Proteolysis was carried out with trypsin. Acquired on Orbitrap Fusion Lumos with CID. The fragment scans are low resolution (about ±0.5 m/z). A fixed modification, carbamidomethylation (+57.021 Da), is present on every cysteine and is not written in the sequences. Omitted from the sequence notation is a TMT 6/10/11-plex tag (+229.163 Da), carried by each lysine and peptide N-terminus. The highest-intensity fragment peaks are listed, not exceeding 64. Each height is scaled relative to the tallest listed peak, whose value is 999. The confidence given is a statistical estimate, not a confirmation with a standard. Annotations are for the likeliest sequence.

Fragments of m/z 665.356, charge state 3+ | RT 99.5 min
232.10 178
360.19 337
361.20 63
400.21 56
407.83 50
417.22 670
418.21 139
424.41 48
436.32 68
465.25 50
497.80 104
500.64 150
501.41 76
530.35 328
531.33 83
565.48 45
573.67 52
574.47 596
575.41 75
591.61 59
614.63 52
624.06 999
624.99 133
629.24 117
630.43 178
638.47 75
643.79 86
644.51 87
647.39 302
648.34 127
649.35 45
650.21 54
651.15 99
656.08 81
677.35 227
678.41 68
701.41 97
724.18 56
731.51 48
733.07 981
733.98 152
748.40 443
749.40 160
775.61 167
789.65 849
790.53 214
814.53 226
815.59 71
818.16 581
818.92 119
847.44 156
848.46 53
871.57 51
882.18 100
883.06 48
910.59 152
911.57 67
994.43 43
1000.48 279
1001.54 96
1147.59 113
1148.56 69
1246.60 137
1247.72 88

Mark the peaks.
- 232.10: y2
- 360.19: y3
- 361.20: y3 isotope
- 417.22: y4
- 418.21: y4 isotope
- 424.41: y8++
- 497.80: y9++
- 500.64: b8++
- 530.35: y5
- 531.33: y5 isotope
- 565.48: b9-H2O++
- 574.47: b9++
- 624.06: b10++
- 630.43: b4
- 638.47: y12-H2O++
- 647.39: y12++
- 677.35: y6
- 678.41: y6 isotope
- 701.41: b5
- 733.07: b12++
- 748.40: y7
- 749.40: y7 isotope
- 789.65: b13++
- 814.53: b6
- 815.59: b6 isotope
- 818.16: b14++
- 847.44: y8
- 848.46: y8 isotope
- 871.57: b7
- 882.18: b15++
- 910.59: b16++
- 994.43: y9
- 1000.48: b8
- 1001.54: b8 isotope
- 1147.59: b9
- 1148.56: b9 isotope
- 1246.60: b10
- 1247.72: b10 isotope

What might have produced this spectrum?
GLTEALGEFVAM(ox)IGQGR
ID confidence: 99%
Close rivals: none

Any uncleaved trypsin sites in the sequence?
None were missed.